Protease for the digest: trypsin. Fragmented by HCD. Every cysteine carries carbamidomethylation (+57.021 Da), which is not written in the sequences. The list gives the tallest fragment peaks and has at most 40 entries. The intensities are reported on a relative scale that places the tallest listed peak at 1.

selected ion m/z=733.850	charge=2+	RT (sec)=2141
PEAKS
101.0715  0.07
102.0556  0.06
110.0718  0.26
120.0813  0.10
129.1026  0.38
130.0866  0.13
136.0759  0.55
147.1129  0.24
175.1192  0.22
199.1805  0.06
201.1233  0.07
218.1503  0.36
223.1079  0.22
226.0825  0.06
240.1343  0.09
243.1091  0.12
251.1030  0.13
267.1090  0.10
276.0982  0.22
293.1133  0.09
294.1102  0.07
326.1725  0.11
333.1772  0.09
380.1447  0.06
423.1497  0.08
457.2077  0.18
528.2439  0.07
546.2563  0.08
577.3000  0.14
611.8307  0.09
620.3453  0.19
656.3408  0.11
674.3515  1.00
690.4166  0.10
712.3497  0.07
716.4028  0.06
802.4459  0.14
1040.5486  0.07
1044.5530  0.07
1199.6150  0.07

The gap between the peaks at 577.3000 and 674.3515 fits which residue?
They sit 97.0515 apart, and that matches proline (P) (residue mass 97.0528).

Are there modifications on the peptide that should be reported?
Yes. Modification entry: carbamylation on the N-terminus.

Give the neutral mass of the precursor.
It comes to 1465.685 Da, via (m/z − 1.00728) × 2.

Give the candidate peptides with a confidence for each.
[+43.0058]-SYENQKPPFDAK (confidence 99%)

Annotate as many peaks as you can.
674.35 y6, 136.08 immonium Y, 129.10 y1-H2O, 218.15 y2, 147.11 y1, 276.10 b2-H2O, 457.21 PPFD internal, 577.30 y5, 802.45 y7, 130.09 y1-NH3, 243.11 NQ internal, 656.34 y6-H2O, 120.08 immonium F, 333.18 y3, 293.11 YE internal, 423.15 b3, 201.12 y2-NH3, 294.11 b2, 1044.55 y9, 528.24 PPFDA internal, 101.07 immonium Q, 102.06 immonium E

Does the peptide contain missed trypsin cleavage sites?
Zero.

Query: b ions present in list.
b2 and b3.

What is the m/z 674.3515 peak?
m/z 674.3515 is y6: the last 6 residues (PPFDAK), charge 1+.